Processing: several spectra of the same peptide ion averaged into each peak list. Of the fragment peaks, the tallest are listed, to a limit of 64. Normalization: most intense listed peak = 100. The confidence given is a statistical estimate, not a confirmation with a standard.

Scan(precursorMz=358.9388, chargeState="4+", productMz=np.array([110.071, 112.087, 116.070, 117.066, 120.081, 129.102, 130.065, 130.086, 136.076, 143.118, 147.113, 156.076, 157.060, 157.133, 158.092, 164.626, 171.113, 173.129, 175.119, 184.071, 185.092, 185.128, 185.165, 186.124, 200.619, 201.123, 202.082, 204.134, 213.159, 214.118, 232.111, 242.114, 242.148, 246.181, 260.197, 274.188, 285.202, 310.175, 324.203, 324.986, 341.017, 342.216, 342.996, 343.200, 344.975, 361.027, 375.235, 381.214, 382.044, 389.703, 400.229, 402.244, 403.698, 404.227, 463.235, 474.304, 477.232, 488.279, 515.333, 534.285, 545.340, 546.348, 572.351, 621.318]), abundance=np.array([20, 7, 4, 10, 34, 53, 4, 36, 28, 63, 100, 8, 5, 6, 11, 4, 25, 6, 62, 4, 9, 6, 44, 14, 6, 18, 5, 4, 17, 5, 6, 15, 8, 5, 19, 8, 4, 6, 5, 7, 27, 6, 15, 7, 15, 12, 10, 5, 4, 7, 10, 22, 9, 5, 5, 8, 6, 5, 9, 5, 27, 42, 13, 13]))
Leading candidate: RKDPN(deam)GHFVAYK
Probability: 99%
Also possible: none close
Modifications: deamidation on N5
Explained intensity: 33%
Source protein: Putative dimethyl sulfoxide reductase chain YnfE (ynfE, P77374)
Protein's organism: Escherichia coli
Order not fixed by the main ion series: R1-K2, P4-H7
Fragment matches:
imm H: 110.07
imm R-NH3: 112.09
imm F: 120.08
y1-H2O+: 129.10
y1-NH3+: 130.09
imm Y: 136.08
y1+: 147.11
b3++: 200.62
b2+: 285.20
y2+: 310.18
y3+: 381.21
b3+: 400.23
b7++: 403.70
b8++: 477.23

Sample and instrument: Species sampled: Escherichia coli. The peptide ions were fragmented by HCD.